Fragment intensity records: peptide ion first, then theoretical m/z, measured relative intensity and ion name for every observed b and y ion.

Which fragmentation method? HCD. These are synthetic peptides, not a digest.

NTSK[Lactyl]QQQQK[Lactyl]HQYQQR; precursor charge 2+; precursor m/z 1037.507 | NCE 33
175.119	36	y1
216.098	45	b2
303.178	42	y2
431.236	48	y3
503.246	21	b4
594.299	97	y4
722.358	82	y5
859.417	100	y6
1059.533	50	y7
1187.592	26	y8
1315.650	29	y9
1443.709	31	y10

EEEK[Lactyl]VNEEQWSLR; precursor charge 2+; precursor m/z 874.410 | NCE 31
175.119	35	y1
259.092	24	b2
288.203	12	y2
375.235	22	y3
388.135	8	b3
474.233	2	y7^2+
530.227	1	b8^2+
561.314	18	y4
580.788	1	y9^2+
588.251	16	b4
680.846	4	y10^2+
687.320	5	b5
689.373	16	y5
745.368	3	y11^2+
818.416	21	y6
947.458	22	y7
1061.501	100	y8
1160.569	59	y9
1187.506	2	b9
1360.686	8	y10
1489.728	3	y11

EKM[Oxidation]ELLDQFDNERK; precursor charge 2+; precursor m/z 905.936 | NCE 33
147.113	1	y1
258.145	1	b2
405.180	66	b3
534.223	82	b4
647.307	19	b5
760.391	3	b6
1003.477	1	b8
1051.480	100	y8
1164.564	73	y9
1277.648	60	y10
1406.691	28	y11

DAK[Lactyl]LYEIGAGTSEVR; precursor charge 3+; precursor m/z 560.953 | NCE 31
175.119	44	y1
187.071	18	b2
202.119	3	y3^2+
245.635	1	y4^2+
274.187	38	y2
296.158	5	y5^2+
324.669	1	y6^2+
332.171	1	b5^2+
360.188	5	y7^2+
387.187	97	b3
396.692	4	b6^2+
403.230	17	y3
481.745	5	b8^2+
490.262	35	y4
500.271	43	b4
517.264	7	b9^2+
591.310	22	y5
647.836	1	y12^2+
648.331	100	y6
663.335	25	b5
704.336	4	b13^2+
719.368	23	y7
747.894	3	y13^2+
776.390	92	y8
783.412	3	y14^2+
792.377	34	b6
889.474	12	y9
905.461	4	b7
962.483	2	b8
1018.516	2	y10
1181.580	1	y11

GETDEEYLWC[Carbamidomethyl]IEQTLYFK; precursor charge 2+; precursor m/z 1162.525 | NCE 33
147.113	42	y1
187.071	25	b2
294.181	52	y2
457.245	40	y3
661.231	24	b6
671.376	55	y5
928.477	48	y7
1041.562	23	y8
1201.592	91	y9
1387.672	100	y10
1500.755	33	y11

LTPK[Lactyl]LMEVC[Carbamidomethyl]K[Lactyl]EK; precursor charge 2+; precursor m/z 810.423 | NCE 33
147.113	72	y1
215.139	100	b2
276.155	38	y2
476.271	67	y3
512.308	19	b4
625.392	6	b5

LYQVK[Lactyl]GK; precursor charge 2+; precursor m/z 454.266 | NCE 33
147.113	42	y1
204.134	31	y2
277.155	12	b2
404.250	100	y3
405.213	6	b3
503.319	63	y4
631.377	46	y5
794.441	27	y6